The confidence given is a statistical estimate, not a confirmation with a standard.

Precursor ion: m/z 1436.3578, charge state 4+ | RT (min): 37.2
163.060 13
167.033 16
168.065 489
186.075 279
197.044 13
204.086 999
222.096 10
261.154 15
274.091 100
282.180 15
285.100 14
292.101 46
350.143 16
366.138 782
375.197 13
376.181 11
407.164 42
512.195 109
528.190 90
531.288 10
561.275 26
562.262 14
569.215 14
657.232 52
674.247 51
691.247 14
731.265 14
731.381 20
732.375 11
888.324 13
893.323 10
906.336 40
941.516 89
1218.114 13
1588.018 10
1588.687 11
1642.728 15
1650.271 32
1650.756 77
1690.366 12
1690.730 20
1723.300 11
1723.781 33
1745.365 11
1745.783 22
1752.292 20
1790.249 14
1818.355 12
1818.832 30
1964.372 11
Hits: not identified

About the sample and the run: The digest was prepared with trypsin. How were the ions fragmented? By HCD.